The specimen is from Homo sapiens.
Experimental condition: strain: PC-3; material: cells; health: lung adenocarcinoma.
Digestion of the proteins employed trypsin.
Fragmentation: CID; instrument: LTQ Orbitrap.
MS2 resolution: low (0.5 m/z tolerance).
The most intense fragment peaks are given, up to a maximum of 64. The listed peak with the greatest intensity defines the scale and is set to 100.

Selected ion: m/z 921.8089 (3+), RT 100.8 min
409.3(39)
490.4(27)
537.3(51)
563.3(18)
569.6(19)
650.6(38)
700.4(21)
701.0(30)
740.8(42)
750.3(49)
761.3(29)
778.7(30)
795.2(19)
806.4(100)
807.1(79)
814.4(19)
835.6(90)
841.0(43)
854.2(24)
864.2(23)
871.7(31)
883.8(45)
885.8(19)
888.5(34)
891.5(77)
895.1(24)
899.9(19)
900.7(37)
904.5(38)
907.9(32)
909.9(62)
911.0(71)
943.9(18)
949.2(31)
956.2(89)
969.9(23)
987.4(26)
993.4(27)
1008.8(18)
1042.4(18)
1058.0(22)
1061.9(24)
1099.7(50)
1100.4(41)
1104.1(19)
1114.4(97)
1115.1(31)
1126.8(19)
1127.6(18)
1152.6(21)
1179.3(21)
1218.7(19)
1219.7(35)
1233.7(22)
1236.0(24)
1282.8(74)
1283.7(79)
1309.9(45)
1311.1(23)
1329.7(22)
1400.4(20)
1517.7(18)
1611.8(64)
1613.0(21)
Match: VSM(ox)PTENIVLEVAVLSTEGQIQDFK (confidence 90%)
Molecular formula: C121H199N29O42S
Theoretical neutral mass: 2762.4048 Da
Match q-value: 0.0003
Taxon: Homo sapiens
Precursor neutral mass: 2762.405 Da
Fragment annotation:
409.3(39) y3
490.4(27) none
537.3(51) y4
563.3(18) none
569.6(19) none
650.6(38) y5
700.4(21) b13^2
701.0(30) none
740.8(42) none
750.3(49) b14^2
761.3(29) none
778.7(30) y6
795.2(19) none
806.4(100) b15^2
807.1(79) none
814.4(19) none
835.6(90) y7
841.0(43) b16-H2O^2
854.2(24) none
864.2(23) none
871.7(31) none
883.8(45) none
885.8(19) none
888.5(34) b8
891.5(77) b17-H2O^2
895.1(24) none
899.9(19) none
900.7(37) b17^2
904.5(38) none
907.9(32) none
909.9(62) none
911.0(71) none
943.9(18) none
949.2(31) none
956.2(89) b18-H2O^2
969.9(23) none
987.4(26) b9
993.4(27) b19^2
1008.8(18) none
1042.4(18) none
1058.0(22) b20^2
1061.9(24) none
1099.7(50) none
1100.4(41) none
1104.1(19) none
1114.4(97) b21^2
1115.1(31) none
1126.8(19) none
1127.6(18) none
1152.6(21) y10
1179.3(21) none
1218.7(19) none
1219.7(35) none
1233.7(22) none
1236.0(24) b23^2
1282.8(74) none
1283.7(79) none
1309.9(45) none
1311.1(23) none
1329.7(22) none
1400.4(20) none
1517.7(18) none
1611.8(64) b15
1613.0(21) b15+i